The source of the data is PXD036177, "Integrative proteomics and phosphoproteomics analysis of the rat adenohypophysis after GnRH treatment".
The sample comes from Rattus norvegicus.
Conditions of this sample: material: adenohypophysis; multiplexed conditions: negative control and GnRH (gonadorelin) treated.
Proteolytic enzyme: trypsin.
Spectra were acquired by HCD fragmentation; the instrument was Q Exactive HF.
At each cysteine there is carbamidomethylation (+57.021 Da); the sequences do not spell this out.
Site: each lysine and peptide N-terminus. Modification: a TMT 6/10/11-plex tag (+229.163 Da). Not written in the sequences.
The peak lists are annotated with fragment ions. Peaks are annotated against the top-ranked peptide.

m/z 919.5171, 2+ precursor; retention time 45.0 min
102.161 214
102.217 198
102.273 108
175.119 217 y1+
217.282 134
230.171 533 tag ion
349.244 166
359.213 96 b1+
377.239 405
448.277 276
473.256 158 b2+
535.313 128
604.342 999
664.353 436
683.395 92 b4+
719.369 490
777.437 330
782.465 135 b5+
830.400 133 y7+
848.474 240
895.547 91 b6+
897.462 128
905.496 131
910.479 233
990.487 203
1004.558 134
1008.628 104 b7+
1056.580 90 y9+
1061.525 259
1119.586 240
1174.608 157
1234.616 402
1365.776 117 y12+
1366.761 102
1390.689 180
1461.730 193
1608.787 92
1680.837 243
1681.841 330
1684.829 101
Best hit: ENPLVILPAQETER [90%]
Modified residues: only the fixed ones; Calculated monoisotopic mass: 1837.0148 Da; Cleavages seen: 7 of 13; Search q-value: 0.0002; From protein: Chaperone Ric-8A (Ric8a, Q80ZG1); Position in protein: 206-219; Species: Rattus norvegicus; Order taken from the database: P3-L4, P8-E13
Further peaks fit a co-eluting peptide: FASEIAGVDDLGTTGR [z=2] - b2+ 448.28, y6+ 604.34, b4+ 664.35, y7+ 719.37, b5+ 777.44, b6+ 848.47, b7+ 905.50, y10+ 990.49, b8+ 1004.56, y11+ 1061.53, b9+ 1119.59, y12+ 1174.61, b10+ 1234.62, y14+ 1390.69